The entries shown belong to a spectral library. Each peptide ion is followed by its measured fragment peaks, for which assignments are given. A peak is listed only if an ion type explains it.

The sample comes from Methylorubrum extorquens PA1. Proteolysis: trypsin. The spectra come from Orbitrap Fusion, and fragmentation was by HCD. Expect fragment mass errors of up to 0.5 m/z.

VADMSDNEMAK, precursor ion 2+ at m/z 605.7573
> 129.11 (I=100) = y1-H2O
> 143.15 (I=35) = a2
> 171.26 (I=42) = b2
> 218.17 (I=26) = y2
> 258.28 (I=15) = a3
> 286.23 (I=21) = b3
> 592.22 (I=13) = y5
> 794.39 (I=40) = y7
> 925.47 (I=38) = y8
> 926.40 (I=9) = y8 iso1
> 1040.53 (I=38) = y9
Confidence: 0.99

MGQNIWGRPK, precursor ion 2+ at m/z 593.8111
> 147.14 (I=3) = y1
> 189.10 (I=5) = b2
> 244.10 (I=17) = y2
> 300.12 (I=10) = b3-NH3
> 317.17 (I=12) = b3
> 400.24 (I=7) = y3
> 414.20 (I=11) = b4-NH3
> 431.22 (I=13) = b4
> 432.13 (I=4) = b4 iso1
> 457.32 (I=45) = y4
> 458.35 (I=3) = y4 iso1
> 516.33 (I=12) = a5
> 528.35 (I=19) = y9++
> 544.19 (I=10) = b5
> 643.40 (I=100) = y5
> 644.46 (I=18) = y5 iso1
> 756.66 (I=17) = y6
> 757.47 (I=8) = y6 iso1
> 787.49 (I=3) = b7
> 870.65 (I=28) = y7
> 871.63 (I=11) = y7 iso1
> 943.54 (I=10) = b8
> 944.61 (I=5) = b8 iso1
> 1038.63 (I=5) = y9-NH3
> 1055.65 (I=5) = y9
> 1056.56 (I=3) = y9 iso1
Confidence: 0.99